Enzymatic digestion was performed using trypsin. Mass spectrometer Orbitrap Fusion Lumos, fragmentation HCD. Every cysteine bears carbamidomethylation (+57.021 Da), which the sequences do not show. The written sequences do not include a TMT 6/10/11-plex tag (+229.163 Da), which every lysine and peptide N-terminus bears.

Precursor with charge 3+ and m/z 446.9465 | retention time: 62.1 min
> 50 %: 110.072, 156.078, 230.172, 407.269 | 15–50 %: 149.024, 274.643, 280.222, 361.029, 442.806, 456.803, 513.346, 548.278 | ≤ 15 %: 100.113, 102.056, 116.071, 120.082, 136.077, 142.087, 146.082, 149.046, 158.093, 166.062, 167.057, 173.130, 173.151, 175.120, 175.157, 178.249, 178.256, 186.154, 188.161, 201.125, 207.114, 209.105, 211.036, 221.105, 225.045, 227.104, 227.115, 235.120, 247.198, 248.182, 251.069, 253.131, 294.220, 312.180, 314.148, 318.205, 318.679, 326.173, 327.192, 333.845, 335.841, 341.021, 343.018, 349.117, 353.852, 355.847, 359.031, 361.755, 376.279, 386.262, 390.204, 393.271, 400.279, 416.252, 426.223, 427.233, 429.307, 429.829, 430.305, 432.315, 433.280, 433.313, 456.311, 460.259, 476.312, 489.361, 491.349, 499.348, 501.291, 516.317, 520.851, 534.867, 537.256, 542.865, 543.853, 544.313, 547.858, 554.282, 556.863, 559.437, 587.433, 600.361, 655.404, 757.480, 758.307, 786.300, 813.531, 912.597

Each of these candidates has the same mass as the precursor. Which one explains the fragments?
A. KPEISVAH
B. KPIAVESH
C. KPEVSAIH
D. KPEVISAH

(D)

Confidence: near certain
Matched peaks: 102.056: imm E; 110.072: imm H; 156.078: y1; 173.130: internal-IS-CO; 201.125: internal-IS; 209.105: y2-H2O; 227.104: internal-PE; 227.115: y2; 230.172: tag ion; 294.220: b1^2; 314.148: y3; 326.173: internal-PEV; 407.269: b3^2; 427.233: y4; 456.803: b4^2; 513.346: b5^2; 547.858: b6-H2O^2; 556.863: b6^2; 559.437: a1; 587.433: b1; 813.531: b3; 912.597: b4